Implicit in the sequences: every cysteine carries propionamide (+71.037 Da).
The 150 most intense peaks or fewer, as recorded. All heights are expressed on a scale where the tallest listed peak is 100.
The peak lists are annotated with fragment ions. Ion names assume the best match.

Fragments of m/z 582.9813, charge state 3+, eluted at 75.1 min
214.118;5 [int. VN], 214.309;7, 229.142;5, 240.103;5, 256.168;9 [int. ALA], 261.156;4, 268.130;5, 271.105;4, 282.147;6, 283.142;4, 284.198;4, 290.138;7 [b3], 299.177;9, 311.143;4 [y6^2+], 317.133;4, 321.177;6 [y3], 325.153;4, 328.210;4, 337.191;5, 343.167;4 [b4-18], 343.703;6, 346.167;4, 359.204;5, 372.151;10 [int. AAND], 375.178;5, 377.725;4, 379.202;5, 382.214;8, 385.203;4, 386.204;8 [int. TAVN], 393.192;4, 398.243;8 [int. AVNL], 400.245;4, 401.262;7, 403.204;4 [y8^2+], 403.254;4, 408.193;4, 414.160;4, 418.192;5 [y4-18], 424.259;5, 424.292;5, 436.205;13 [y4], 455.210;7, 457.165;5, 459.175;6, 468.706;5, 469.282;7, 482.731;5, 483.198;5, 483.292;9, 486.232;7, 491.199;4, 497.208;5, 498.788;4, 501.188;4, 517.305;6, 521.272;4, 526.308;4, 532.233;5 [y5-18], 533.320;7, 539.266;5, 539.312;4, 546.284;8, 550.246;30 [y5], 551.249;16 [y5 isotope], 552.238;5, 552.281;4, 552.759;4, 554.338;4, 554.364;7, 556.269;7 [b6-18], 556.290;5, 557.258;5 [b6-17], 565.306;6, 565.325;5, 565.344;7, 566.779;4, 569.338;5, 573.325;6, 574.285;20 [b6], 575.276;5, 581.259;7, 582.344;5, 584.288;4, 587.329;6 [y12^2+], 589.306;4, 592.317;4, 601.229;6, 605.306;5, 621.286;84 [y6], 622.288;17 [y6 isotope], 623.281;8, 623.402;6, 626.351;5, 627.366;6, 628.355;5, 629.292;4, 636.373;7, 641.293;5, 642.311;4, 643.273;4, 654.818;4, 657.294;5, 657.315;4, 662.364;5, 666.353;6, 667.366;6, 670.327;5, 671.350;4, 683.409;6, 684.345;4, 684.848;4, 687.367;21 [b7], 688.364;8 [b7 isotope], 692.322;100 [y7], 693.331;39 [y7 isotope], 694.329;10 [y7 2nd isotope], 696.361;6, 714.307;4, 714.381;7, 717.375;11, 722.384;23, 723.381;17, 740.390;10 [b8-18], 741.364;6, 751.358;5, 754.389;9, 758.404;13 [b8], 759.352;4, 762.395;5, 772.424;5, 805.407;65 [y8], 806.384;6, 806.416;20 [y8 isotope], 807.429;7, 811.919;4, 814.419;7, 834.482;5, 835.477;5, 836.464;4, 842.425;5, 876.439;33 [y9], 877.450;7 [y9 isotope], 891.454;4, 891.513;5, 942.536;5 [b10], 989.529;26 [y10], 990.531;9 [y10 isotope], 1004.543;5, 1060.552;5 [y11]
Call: STTAVNLALALAANDSSK
Assignment confidence: confident, 99%
Error: +3.5 ppm; Matched intensity: 51%; Bonds covered: 11 of 17; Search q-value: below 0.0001; Species: Homo sapiens; Observed mass: 1745.922 Da; Residues whose order the peaks leave open: S1-T3, A4-N6, S16-K18

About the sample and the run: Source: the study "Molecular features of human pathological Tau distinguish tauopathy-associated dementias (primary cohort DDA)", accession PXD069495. The sample was obtained from Homo sapiens. The sample: material: cerebral cortex; clinical group: chronic traumatic encephalopathy; extract: sarkosyl-insoluble fraction. Proteins were proteolysed with trypsin. Source instrument: timsTOF Pro.